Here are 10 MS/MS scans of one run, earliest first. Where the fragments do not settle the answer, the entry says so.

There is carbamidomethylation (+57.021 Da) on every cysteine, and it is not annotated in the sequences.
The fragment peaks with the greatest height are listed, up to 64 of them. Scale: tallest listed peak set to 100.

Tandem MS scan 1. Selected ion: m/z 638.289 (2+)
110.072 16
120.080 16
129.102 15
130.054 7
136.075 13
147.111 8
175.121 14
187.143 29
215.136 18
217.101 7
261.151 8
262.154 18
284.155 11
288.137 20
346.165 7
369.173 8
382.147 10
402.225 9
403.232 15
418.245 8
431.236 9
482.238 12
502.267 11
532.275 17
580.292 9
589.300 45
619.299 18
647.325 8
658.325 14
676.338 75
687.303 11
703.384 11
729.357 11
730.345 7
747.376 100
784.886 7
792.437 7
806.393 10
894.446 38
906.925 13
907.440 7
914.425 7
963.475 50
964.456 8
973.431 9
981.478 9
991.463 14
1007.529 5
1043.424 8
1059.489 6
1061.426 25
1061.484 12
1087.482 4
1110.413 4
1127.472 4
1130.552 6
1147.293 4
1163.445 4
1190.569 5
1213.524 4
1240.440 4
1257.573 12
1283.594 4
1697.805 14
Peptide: TLS(ph)FAGSNGVSR (prob. 98%)
Formula: C50H83N16O21P
Calculated monoisotopic mass: 1274.5656 Da
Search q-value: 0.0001
Observed mass: 1274.563 Da
Matched peaks:
imm F	120.080
y1	175.121
a2	187.143
b2	215.136
y2	262.154
y4	418.245
b4-H3PO4	431.236
y10-H3PO4²⁺	482.238
b5-H3PO4	502.267
y5	532.275
precursor-H3PO4²⁺	589.300
y7-H2O	658.325
y7	676.338
y8-H2O	729.357
y8-NH3	730.345
y8	747.376
y9	894.446
y10-H3PO4	963.475
y10-H2O	1043.424
y10	1061.426

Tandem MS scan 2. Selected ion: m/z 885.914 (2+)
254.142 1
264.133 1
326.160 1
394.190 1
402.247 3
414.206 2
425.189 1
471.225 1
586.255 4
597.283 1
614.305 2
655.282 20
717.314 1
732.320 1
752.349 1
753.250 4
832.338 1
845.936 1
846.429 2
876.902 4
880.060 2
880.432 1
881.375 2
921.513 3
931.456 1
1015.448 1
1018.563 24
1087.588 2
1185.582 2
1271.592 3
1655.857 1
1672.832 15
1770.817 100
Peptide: AGERGDS(ph)PPPLPDNLR (prob. 90%)
Formula: C71H116N23O28P
Calculated monoisotopic mass: 1769.8098 Da
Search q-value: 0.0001
Observed mass: 1769.813 Da
Matched peaks:
y3	402.247
b4	414.206
b9-H3PO4²⁺	425.189
b5	471.225
b6	586.255
b7-H3PO4	655.282
b7	753.250
precursor-H2O²⁺	876.902
y8	921.513
y9	1018.563
y10-H3PO4	1087.588
y10	1185.582
b13-H3PO4	1271.592
precursor	1770.817

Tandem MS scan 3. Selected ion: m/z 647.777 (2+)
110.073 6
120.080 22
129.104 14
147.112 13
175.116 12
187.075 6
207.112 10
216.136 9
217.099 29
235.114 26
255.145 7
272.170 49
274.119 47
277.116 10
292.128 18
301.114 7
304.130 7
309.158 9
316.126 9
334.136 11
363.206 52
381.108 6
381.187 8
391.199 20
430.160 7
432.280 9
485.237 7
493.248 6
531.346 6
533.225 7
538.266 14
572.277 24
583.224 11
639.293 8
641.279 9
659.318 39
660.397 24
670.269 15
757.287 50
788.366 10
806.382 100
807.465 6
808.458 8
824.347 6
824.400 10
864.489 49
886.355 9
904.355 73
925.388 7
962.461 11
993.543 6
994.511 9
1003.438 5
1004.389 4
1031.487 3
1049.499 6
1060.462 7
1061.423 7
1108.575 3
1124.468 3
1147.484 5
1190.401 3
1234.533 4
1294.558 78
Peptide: FSGVFSSSGS(ph)PR (prob. 85%); FSGVFSSS(ph)GSPR (prob. 10%)
The site of the modification is ambiguous.
Formula: C53H80N15O21P
Calculated monoisotopic mass: 1293.5391 Da
Observed mass: 1293.539 Da
Matched peaks for the first candidate:
imm F	120.080
y1	175.116
a2	207.112
b2-H2O	217.099
y2-NH3	255.145
y2	272.170
b3-H2O	274.119
b3	292.128
b4	391.199
b5	538.266
y6-H3PO4	572.277
y5	583.224
y7-H3PO4	659.318
y6	670.269
y7	757.287
y8-H3PO4	806.382
y8-H2O	886.355
y8	904.355
b10-H3PO4	925.388
y10-H3PO4	962.461
y9	1003.438
y11-H3PO4	1049.499
y10	1060.462
y11	1147.484

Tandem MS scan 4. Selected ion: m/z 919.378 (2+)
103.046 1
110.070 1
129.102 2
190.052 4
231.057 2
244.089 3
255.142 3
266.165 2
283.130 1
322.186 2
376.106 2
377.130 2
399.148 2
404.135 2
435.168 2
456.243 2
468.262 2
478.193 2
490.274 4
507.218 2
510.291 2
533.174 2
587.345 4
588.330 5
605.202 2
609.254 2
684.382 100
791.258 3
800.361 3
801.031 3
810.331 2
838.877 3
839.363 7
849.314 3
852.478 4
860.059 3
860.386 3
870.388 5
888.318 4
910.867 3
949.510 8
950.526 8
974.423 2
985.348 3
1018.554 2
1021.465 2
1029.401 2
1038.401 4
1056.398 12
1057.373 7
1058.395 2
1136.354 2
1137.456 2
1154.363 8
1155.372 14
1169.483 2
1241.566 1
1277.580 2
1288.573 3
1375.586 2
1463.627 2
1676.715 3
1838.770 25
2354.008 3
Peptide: (ac)-M(ox)EGSSGDS(ph)PPAPPPAFR (prob. 99%)
Formula: C75H113N20O30PS
Calculated monoisotopic mass: 1836.7390 Da
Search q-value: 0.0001
Observed mass: 1836.741 Da
Matched peaks:
b1	190.052
y2	322.186
b4-CH4SO	399.148
y4	490.274
y6	684.382
b8-H3PO4	791.258
y8	852.478
precursor-H3PO4²⁺	870.388
b9-H3PO4	888.318
precursor-NH3²⁺	910.867
y9	949.510
b10-H3PO4	985.348
y10-H3PO4	1018.554
b11-H3PO4	1056.398
b11-H2O	1136.354
b11	1154.363
y12	1288.573
y13	1375.586

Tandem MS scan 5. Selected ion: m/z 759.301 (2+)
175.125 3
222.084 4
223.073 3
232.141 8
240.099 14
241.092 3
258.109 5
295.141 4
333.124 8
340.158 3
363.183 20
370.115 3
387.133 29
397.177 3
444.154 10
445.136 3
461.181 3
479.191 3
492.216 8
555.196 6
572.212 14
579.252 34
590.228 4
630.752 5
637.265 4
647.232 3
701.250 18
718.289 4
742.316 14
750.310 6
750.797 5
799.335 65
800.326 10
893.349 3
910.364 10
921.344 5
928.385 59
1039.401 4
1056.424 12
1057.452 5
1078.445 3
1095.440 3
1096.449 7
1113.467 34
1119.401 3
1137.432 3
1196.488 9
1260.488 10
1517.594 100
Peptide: EQM(ox)GQEGYSEMGR (prob. 99%)
Formula: C59H92N18O25S2
Calculated monoisotopic mass: 1516.5922 Da
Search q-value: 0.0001
Observed mass: 1516.587 Da
Matched peaks:
y2	232.141
b2-H2O	240.099
b2	258.109
int. QM(ox)G	333.124
y3	363.183
b3-H2O	387.133
b4-H2O	444.154
b4-NH3	445.136
int. QM(ox)GQ	461.181
y4	492.216
b5-H2O	572.212
y5	579.252
b5	590.228
y11²⁺	630.752
b6-H2O	701.250
y6	742.316
precursor-H2O²⁺	750.310
precursor-NH3²⁺	750.797
y7	799.335
y8-H2O	910.364
b8-H2O	921.344
y8	928.385
y9-NH3	1039.401
y9	1056.424
y10-H2O	1095.440
y10-NH3	1096.449
y10	1113.467
b10-H2O	1137.432
y11	1260.488
precursor	1517.594

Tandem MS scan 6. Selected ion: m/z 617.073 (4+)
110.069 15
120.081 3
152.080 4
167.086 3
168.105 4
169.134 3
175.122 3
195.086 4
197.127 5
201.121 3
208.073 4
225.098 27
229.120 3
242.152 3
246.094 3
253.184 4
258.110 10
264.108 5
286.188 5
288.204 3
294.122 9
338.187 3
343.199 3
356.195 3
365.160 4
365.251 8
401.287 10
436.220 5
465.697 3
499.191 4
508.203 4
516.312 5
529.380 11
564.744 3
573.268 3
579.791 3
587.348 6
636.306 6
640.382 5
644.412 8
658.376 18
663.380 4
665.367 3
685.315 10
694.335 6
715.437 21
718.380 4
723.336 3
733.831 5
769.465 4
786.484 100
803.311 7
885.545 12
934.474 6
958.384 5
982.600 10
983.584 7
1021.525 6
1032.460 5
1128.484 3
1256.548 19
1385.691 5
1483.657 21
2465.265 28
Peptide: SHS(ph)ATGSLHGIQLNPVAADILRK (prob. 75%); SHSATGS(ph)LHGIQLNPVAADILRK (prob. 10%); SHSAT(ph)GSLHGIQLNPVAADILRK (prob. 10%)
The site of the modification is ambiguous.
Observed mass: 2464.263 Da
Matched peaks for the first candidate:
imm H	110.069
int. PV-CO	169.134
int. HG	195.086
int. PV	197.127
int. SL	201.121
b2	225.098
int. DI	229.120
y2-NH3	286.188
b3-H3PO4	294.122
int. QLN	356.195
b4-H3PO4	365.160
b10-H2O²⁺	499.191
b10²⁺	508.203
y4	529.380
b11²⁺	564.744
b12-H3PO4²⁺	579.791
y5	644.412
b13²⁺	685.315
y6	715.437
b8-H3PO4	723.336
b14-NH3²⁺	733.831
y7-NH3	769.465
y7	786.484
b8-H2O	803.311
y8	885.545
b9	958.384
y9	982.600
b11	1128.484
b12	1256.548
b14-H3PO4	1385.691
b14	1483.657
precursor	2465.265

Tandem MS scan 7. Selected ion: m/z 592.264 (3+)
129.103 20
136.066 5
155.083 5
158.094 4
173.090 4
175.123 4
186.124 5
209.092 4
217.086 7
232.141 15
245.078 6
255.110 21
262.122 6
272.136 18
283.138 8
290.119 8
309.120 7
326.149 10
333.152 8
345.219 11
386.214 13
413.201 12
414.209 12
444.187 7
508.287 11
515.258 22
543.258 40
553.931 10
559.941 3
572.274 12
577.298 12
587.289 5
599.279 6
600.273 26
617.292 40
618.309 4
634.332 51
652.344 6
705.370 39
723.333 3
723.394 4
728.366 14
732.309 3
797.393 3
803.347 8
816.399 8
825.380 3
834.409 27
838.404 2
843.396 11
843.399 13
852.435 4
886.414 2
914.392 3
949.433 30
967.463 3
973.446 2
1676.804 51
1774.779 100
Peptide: DRAAEGKDEAGS(ph)YLGR (prob. 99%)
Formula: C69H112N23O30P
Calculated monoisotopic mass: 1773.7683 Da
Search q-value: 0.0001
Observed mass: 1773.770 Da
Matched peaks:
y1-NH3	158.094
int. GK	186.124
y2	232.141
int. DE	245.078
b2-NH3	255.110
b2	272.136
b3-NH3	326.149
a4	386.214
b8-H2O²⁺	413.201
b4	414.209
y4	508.287
a5	515.258
b5	543.258
b6	600.273
y6-H3PO4	634.332
y7-H3PO4	705.370
b14-H3PO4²⁺	723.333
b7	728.366
y6	732.309
y7	803.347
b8-H2O	825.380
y8-H3PO4	834.409
b8	843.396
y9-H3PO4	949.433
precursor	1774.779

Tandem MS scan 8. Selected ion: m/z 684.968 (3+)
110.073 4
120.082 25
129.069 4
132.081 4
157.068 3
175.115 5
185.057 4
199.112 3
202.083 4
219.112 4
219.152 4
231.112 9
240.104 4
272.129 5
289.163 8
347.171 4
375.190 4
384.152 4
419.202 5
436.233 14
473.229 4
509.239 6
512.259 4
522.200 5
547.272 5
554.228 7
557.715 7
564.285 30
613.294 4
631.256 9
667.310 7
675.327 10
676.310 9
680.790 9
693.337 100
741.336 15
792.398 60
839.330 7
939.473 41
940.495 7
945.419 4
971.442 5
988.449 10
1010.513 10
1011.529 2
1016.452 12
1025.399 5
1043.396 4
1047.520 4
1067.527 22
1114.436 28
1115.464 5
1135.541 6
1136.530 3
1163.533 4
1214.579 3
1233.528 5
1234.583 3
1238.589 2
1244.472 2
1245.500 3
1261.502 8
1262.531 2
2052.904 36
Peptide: SNS(ph)GREQFGAFVEQFNR (prob. 95%)
Formula: C85H126N27O31P
Calculated monoisotopic mass: 2051.8851 Da
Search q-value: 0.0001
Observed mass: 2051.882 Da
Matched peaks:
imm F	120.082
b2-NH3	185.057
b2	202.083
int. AF	219.112
y2	289.163
y5²⁺	347.171
y3-NH3	419.202
y3	436.233
b9²⁺	522.200
y4-NH3	547.272
b10²⁺	557.715
y4	564.285
b11²⁺	631.256
y5-H2O	675.327
y5-NH3	676.310
b12²⁺	680.790
y5	693.337
b7-H3PO4	741.336
y6	792.398
y7	939.473
b9-H3PO4	945.419
y8	1010.513
b10-H3PO4	1016.452
b9-H2O	1025.399
b9	1043.396
y9	1067.527
b10	1114.436
b11-H3PO4	1163.533
y10	1214.579
b11-NH3	1244.472
b11	1261.502
precursor	2052.904

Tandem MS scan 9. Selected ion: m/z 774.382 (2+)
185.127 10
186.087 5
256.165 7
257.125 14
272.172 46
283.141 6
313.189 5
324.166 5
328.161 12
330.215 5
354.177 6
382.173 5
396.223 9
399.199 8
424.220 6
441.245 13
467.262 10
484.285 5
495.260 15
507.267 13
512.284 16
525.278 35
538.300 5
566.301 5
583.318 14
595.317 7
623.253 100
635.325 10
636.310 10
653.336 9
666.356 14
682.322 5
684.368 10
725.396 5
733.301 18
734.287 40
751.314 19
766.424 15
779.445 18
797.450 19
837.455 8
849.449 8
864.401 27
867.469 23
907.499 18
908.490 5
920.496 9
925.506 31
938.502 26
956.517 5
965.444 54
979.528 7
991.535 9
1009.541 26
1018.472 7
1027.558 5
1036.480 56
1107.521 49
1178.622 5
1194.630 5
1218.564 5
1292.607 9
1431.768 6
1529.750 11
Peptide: LAAGQAATIQPSS(ph)PR (prob. 95%)
Formula: C62H107N20O24P
Calculated monoisotopic mass: 1546.7505 Da
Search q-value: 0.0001
Observed mass: 1546.749 Da
Matched peaks:
b2	185.127
int. GQ	186.087
b3	256.165
int. AGQ	257.125
y2	272.172
b4	313.189
int. AAGQ	328.161
b5-NH3	424.220
b5	441.245
a6	484.285
b6-NH3	495.260
b6	512.284
y5-H3PO4	525.278
b7	583.318
y5	623.253
y6-H3PO4	653.336
b8-H2O	666.356
y13²⁺	682.322
b8	684.368
precursor-H3PO4²⁺	725.396
y6-H2O	733.301
y6-NH3	734.287
y6	751.314
y7-H3PO4	766.424
b9-H2O	779.445
b9	797.450
y7	864.401
y8-H3PO4	867.469
b10-H2O	907.499
b10-NH3	908.490
b10	925.506
y9-H3PO4	938.502
y8	965.444
y10-H3PO4	1009.541
y9-H2O	1018.472
y9	1036.480
y10	1107.521
b13-H3PO4	1178.622
y12-H3PO4	1194.630
y11-NH3	1218.564
y12	1292.607

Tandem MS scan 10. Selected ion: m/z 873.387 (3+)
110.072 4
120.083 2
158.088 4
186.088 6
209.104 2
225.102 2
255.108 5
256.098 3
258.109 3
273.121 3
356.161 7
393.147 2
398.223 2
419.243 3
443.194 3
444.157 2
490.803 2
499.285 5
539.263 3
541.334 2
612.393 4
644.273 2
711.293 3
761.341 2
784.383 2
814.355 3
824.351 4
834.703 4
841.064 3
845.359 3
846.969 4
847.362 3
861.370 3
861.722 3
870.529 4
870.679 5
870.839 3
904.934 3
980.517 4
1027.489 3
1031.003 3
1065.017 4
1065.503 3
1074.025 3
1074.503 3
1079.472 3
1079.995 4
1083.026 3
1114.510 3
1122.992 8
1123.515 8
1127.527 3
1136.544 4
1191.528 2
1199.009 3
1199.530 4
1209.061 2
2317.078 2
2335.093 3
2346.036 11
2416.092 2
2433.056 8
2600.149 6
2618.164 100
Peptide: NASTSSDM(ox)SSLASQGT(ph)PSNSAPLRR (prob. 30%); NASTSSDM(ox)S(ph)SLASQGTPSNSAPLRR (prob. 15%); NASTSSDM(ox)SS(ph)LASQGTPSNSAPLRR (prob. 15%); NASTSSDM(ox)SSLAS(ph)QGTPSNSAPLRR (prob. 15%)
The site of the modification is ambiguous.
Observed mass: 2617.139 Da
Matched peaks for the first candidate:
b2	186.088
b3-H2O	255.108
b3	273.121
b4-H2O	356.161
b5-H2O	443.194
y9²⁺	499.285
y5	612.393
y17²⁺	904.934
y9-NH3	980.517
y21-H3PO4²⁺	1074.025
y20²⁺	1079.472
y21²⁺	1122.992
y23-H3PO4	2335.093
y22	2346.036
y23-NH3	2416.092
y23	2433.056

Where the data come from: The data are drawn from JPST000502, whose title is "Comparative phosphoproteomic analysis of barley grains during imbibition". The sample: organism: Hordeum vulgare; strain: Golden Promise; material: embryo; extract: phosphopeptide enrichment (HAMMOC, titania). Enzyme: trypsin. Instrument | TripleTOF 5600.